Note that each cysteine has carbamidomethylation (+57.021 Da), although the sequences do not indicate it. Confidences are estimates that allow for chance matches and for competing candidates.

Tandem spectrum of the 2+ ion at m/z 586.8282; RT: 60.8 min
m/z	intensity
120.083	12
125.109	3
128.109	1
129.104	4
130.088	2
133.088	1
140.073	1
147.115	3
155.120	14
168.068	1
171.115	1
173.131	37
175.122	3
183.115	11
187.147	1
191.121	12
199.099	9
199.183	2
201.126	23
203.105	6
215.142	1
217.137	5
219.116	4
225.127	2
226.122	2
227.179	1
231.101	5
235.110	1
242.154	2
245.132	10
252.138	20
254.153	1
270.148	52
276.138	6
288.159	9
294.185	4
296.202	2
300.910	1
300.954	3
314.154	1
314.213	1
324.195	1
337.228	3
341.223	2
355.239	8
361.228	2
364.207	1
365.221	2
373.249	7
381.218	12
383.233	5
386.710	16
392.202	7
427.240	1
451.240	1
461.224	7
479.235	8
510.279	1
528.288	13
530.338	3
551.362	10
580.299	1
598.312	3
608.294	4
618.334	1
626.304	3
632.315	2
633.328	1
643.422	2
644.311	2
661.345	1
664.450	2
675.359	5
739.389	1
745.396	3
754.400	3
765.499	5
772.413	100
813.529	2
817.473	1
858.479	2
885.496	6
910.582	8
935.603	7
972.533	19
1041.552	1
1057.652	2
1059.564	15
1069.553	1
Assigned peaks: 147.115 y1 +K, 294.185 y2 +F, 381.218 y3 +S, 528.288 y4 +F, 675.359 y5 +F, 772.413 y6 +P, 386.710 y6(2+), 885.496 y7 +I, 972.533 y8 +S, 1059.564 y9 +S, 201.126 b2 +LS, 288.159 b3 +S, 129.104 y1-H2O, 130.088 y1-NH3, 510.279 y4-H2O, 754.400 y6-H2O, 1041.552 y9-H2O, 183.115 b2-H2O, 270.148 b3-H2O, 383.233 b4-H2O, 173.131 a2, 217.137 int PF-CO, 235.110 int FS, 245.132 int PF, 392.202 int PFF, 479.235 int PFFS, 626.304 int PFFSF, 120.083 imm(F)
Leading candidate: LSSIPFFSFK
Confidence: 0.99
Not ruled out: nothing close
Modifications: none
Monoisotopic mass: 1171.6277 Da
Share of listed intensity explained: 65%
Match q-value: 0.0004
From protein: Glycosyltransferase family 4 protein (MX635_10835, A0AAW8RBT2)
Observed mass: 1171.642 Da
Stretches of unproven order: none

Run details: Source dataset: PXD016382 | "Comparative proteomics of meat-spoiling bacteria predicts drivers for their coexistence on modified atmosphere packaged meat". Conditions of this sample: material: bacterial cells; medium: meat simulation medium; time: exponential growth phase. Digestion of the proteins employed trypsin. Mass spectrometer Q Exactive HF-X, fragmentation HCD.